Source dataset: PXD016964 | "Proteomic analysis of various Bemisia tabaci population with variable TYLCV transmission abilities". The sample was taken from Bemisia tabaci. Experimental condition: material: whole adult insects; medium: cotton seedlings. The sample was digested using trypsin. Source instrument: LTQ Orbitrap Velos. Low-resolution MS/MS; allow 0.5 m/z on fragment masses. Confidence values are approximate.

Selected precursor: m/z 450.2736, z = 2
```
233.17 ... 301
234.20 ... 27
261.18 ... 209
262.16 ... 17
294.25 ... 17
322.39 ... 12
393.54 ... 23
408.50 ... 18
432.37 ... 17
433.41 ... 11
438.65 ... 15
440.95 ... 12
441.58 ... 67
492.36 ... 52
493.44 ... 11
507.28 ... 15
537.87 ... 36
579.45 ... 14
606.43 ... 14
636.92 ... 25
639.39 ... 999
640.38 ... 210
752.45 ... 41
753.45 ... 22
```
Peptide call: FLFVVFK, 99%
Modifications: none
Precursor mass error: +1.1 ppm
Matched intensity: 87%
Cleavages seen: 6 of 6
Order not fixed by the main ion series: none
Peak assignments: 233.17 (a2), 261.18 (b2), 294.25 (y2), 492.36 (y4), 493.44 (y4 13C), 507.28 (b4), 606.43 (b5), 639.39 (y5), 640.38 (y5 13C), 752.45 (y6), 753.45 (b6)